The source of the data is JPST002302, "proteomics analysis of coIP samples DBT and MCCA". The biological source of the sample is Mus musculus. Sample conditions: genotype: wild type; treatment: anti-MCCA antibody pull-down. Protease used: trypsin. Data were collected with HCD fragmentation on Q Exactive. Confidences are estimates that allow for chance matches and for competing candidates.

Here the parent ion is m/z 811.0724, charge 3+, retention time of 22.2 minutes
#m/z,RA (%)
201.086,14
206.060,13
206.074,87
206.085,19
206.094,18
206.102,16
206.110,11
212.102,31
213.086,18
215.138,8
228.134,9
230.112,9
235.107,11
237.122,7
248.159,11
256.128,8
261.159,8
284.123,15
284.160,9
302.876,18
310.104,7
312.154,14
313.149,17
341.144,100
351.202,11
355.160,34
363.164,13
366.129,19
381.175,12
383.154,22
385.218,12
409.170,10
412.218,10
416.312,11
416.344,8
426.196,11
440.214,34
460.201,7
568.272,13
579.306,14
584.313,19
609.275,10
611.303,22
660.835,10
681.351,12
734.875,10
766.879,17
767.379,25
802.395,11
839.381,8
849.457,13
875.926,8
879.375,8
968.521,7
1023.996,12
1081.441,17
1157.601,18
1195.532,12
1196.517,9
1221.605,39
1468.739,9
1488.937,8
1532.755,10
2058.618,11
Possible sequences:
#1 [Delta:H(2)C(2)]-GGAEVQIFAPDVPQM[Oxidation]HVIDHTK: 80%
#2 [Delta:H(2)C(2)]-GGAEVQIFAPDVP[Oxidation]QMHVIDHTK: 5%
The doubt is over which residue is modified.
Neutral mass: 2430.195 Da
Annotated peaks, taking the likeliest candidate: 212.102 is b3, 248.159 is y2, 284.123 is internal APD, 312.154 is internal PDV, 313.149 is a4, 341.144 is b4, 385.218 is y3, 412.218 is a5, 440.214 is b5, 568.272 is b6, 579.306 is y10-CH4SO^2, 609.275 is internal PQM[Oxidation]HV, 611.303 is y10^2, 660.835 is y11^2, 681.351 is b7, 734.875 is y13-CH4SO^2, 766.879 is y13^2, 767.379 is y13^2 iso1, 802.395 is y14^2, 849.457 is y7, 875.926 is y15^2, 1023.996 is b19^2, 1157.601 is y10-CH4SO, 1221.605 is y10, 1468.739 is y13-CH4SO, 1532.755 is y13